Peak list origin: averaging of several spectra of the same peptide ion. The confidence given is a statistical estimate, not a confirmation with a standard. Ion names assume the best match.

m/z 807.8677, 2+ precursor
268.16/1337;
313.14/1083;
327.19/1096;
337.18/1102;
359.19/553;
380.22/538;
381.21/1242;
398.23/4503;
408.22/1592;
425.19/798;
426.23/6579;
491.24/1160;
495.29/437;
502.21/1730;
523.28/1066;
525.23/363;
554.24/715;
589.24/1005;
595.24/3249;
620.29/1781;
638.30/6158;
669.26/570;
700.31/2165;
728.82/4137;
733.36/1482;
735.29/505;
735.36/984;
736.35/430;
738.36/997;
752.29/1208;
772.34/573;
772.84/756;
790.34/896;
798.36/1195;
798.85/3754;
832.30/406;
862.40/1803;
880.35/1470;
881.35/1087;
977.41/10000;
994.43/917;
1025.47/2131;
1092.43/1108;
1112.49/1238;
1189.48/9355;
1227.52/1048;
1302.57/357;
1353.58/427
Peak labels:
425.19  y3+ +YDK
554.24  y4+ +E
669.26  y5+ +D
880.35  y7+ +PN
977.41  y8+ +P
1092.43  y9+ +D
1189.48  y10+ +P
595.24  y10++
1302.57  y11+ +L
700.31  y12++ +P
728.82  y13++ +G
772.34  y14++ +S
313.14  b4+
426.23  b5+ +L
523.28  b6+ +P
638.30  b7+ +D
735.36  b8+ +P
1353.58  b13+
408.22  b5-H2O+
620.29  b7-H2O+
398.23  a5+
495.29  a6+
798.85  precursor-H2O++
268.16  internal GPL
736.35  b8+ iso1
772.84  y14++ iso1
881.35  y7+ iso1
Top hit: ASGPLPDPPNDEYDK
Certainty: 99%
Calculated monoisotopic mass: 1613.7209 Da
Share of listed intensity explained: 75%
Bonds covered: 12 of 14
Stretches of unproven order: P9-N10, D14-K15

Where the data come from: The sample comes from Zea mays. Peptides were fragmented with CID.